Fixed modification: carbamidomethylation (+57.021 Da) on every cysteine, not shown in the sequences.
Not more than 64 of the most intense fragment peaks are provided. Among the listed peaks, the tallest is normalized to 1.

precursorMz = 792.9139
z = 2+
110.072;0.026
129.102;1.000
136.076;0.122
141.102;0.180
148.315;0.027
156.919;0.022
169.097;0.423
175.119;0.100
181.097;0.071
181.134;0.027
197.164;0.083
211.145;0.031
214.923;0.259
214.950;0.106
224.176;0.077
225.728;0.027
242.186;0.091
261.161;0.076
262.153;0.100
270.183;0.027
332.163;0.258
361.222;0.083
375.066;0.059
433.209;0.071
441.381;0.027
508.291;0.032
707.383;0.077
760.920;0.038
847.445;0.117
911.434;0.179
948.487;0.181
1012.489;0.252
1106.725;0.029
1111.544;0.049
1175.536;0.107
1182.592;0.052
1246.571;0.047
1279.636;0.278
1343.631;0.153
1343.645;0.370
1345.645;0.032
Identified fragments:
y1 +R	175.119
y2 +S	262.153
y3 +V	361.222
y4 +F	508.291
y6 +AQ	707.383
y8 +GM(+15.99)	911.434
y9 +T	1012.489
y10 +Y	1175.536
y11 +A	1246.571
y12 +P	1343.645
b2 +KL	242.186
y8-CH4SO	847.445
y9-CH4SO	948.487
y11-CH4SO	1182.592
y12-CH4SO	1279.636
b2-H2O	224.176
precursor-CH4SO++	760.920
int. PAY	332.163
int. PAYT	433.209
imm(Y)	136.076
Interpretation: KLPAYTGM(+15.99)AQFVSR (prob. 0.99)
Modified residues: oxidation on M8; Elemental formula: C71H113N19O20S; Precursor error: +0.2 ppm; Backbone bonds with an ion: 10 of 13; Order taken from the database: K1-L2, G7-M8, A9-Q10

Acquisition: Sample from Brachypodium distachyon. Recorded for this sample: material: leaf; health: healthy; extract: co-immunoprecipitation eluate, in-gel trypsin digest. The digesting enzyme was trypsin. Instrument | Q Exactive HF. Peaks come from MaxQuant's processed lists, in which most multiply charged fragments are given as 1+.